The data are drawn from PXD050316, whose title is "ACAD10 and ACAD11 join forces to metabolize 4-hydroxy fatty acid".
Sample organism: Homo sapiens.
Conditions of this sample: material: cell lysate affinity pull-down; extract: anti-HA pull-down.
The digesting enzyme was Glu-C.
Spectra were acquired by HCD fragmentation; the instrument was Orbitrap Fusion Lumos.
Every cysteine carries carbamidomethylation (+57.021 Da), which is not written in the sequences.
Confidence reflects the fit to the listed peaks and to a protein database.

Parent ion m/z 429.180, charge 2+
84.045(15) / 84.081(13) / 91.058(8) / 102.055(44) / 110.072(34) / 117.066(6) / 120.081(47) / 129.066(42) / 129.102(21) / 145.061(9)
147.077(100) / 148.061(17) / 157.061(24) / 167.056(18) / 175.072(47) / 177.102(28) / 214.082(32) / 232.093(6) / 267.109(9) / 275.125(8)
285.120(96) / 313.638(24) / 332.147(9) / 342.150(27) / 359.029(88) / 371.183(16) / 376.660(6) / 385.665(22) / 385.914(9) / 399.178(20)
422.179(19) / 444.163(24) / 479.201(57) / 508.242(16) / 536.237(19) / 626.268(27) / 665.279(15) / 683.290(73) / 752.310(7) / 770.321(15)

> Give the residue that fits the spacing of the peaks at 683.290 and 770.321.
Gap: 87.031 | Match: serine (S) | Residue mass: 87.032

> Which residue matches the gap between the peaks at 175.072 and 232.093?
The interval measures 57.021 and matches glycine (G), residue mass 57.021.

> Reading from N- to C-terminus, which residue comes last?
Glutamate (E)

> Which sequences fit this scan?
SSGFGHHE, 99%

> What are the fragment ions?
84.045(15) [imm E-H2O] / 84.081(13) [n/a] / 91.058(8) [n/a] / 102.055(44) [imm E] / 110.072(34) [imm H] / 117.066(6) [internal SG-CO] / 120.081(47) [imm F] / 129.066(42) [n/a] / 129.102(21) [n/a] / 145.061(9) [internal SG]
147.077(100) [a2] / 148.061(17) [y1] / 157.061(24) [b2-H2O] / 167.056(18) [n/a] / 175.072(47) [b2] / 177.102(28) [n/a] / 214.082(32) [b3-H2O] / 232.093(6) [b3] / 267.109(9) [y2-H2O] / 275.125(8) [internal HH]
285.120(96) [y2] / 313.638(24) [y5++] / 332.147(9) [internal GHH] / 342.150(27) [y6++] / 359.029(88) [n/a] / 371.183(16) [n/a] / 376.660(6) [y7-H2O++] / 385.665(22) [y7++] / 385.914(9) [n/a] / 399.178(20) [internal GFGH]
422.179(19) [y3] / 444.163(24) [n/a] / 479.201(57) [y4] / 508.242(16) [n/a] / 536.237(19) [n/a] / 626.268(27) [y5] / 665.279(15) [y6-H2O] / 683.290(73) [y6] / 752.310(7) [y7-H2O] / 770.321(15) [y7]